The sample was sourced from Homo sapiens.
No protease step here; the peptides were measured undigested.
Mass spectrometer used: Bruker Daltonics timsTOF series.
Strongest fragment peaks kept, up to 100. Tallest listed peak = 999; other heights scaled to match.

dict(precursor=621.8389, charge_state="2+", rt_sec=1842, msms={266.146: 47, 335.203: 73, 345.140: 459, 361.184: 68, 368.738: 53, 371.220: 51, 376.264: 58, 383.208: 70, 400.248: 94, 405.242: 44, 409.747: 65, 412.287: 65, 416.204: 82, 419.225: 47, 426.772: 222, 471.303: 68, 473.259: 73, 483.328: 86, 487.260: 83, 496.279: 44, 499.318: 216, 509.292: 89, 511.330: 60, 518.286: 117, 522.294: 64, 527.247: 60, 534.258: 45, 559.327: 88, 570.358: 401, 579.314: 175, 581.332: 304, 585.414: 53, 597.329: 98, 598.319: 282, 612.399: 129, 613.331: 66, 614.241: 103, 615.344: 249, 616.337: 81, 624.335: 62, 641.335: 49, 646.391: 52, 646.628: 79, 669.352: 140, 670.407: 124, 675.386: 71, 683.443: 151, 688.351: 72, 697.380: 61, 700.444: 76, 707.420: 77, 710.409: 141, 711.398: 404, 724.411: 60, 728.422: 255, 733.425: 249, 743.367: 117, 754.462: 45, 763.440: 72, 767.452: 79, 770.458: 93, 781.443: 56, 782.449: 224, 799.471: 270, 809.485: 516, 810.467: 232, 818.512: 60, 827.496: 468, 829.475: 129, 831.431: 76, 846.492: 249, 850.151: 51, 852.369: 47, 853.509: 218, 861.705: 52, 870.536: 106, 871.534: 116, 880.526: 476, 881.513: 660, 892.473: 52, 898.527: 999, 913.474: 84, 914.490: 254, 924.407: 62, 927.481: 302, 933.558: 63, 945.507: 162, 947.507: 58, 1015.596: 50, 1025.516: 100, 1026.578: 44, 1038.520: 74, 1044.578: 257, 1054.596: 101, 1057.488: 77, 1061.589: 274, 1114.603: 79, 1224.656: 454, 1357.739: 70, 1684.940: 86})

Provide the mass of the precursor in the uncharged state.
1241.663 Da, calculated as (m/z − 1.00728) × 2.

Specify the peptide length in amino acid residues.
Its length is 11 residues.

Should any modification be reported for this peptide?
None to report.

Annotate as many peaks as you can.
345.140 y2 +YY, 914.490 y8, 1114.603 y10 +SI, 615.344 b6, 728.422 b7 +L, 827.496 b8 +V, 898.527 b9 +A, 1061.589 b10 +Y, 597.329 b6-H2O, 598.319 b6-NH3, 710.409 b7-H2O, 711.398 b7-NH3, 809.485 b8-H2O, 810.467 b8-NH3, 405.242 b8-H2O^2+, 880.526 b9-H2O, 522.294 b10-H2O^2+, 870.536 a9, 400.248 ISKA internal, 412.287 KALV internal, 616.337 b6 M+1, 871.534 a9 M+1

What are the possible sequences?
1. QSISKALVAYY (0.99)

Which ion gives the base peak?
What appears at m/z 898.527 is b9, namely the first 9 residues (QSISKALVA), charge 1+.

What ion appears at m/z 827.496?
mz=827.496; ion=b8; description=the first 8 residues (QSISKALV), charge 1+

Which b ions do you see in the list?
b6, b7, b8, b9 and b10.

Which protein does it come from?
Small ribosomal subunit protein uS9 (RPS16, P62249), residues 86 to 96.